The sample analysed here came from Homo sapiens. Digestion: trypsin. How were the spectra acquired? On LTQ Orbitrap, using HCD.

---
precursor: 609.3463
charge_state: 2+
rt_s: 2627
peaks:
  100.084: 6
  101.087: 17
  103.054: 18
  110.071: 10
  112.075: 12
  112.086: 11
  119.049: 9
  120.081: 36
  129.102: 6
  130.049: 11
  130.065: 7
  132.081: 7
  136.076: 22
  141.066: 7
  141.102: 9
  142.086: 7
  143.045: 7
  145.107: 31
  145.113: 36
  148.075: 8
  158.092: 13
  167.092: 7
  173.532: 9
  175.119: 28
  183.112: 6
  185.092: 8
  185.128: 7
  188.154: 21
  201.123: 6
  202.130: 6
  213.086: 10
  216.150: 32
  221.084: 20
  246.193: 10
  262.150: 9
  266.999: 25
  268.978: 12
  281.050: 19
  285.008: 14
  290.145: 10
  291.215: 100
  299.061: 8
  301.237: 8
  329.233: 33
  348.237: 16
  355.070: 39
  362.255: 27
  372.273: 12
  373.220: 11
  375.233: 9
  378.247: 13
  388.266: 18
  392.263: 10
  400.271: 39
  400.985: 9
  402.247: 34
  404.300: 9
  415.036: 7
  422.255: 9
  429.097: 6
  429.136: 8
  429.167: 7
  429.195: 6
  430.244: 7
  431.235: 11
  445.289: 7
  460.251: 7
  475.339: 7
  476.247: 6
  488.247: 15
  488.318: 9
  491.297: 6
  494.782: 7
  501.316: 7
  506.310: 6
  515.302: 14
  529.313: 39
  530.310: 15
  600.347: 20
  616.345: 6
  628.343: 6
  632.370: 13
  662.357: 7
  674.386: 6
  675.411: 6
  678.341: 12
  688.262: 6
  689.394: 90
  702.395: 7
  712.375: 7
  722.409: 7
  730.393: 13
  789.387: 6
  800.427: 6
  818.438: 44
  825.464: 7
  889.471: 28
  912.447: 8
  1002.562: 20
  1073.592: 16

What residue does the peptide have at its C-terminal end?
Arginine, symbol R.

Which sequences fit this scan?
- (itraq4)-ALAEGGSILSR | high, 99%

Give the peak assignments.
imm. R-NH3 112.086
y1-NH3 158.092
y1 175.119
a1 188.154
b1 216.150
y2 262.150
a2 301.237
b2 329.233
a3 372.273
y3 375.233
b3 400.271
y4 488.318
a4 501.316
b4 529.313
p-H2O++ 600.347
y6 632.370
y7 689.394
a7 702.395
b7-H2O 712.375
b7 730.393
y8-H2O 800.427
y8 818.438
b8-H2O 825.464
y9 889.471
y10 1002.562

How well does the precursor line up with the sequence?
The calculated m/z is 609.3521, so the error is -9.6 ppm.

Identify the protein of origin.
Laminin subunit beta-2 (LAMB2, P55268), residues 1466 to 1476.

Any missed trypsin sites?
None were missed.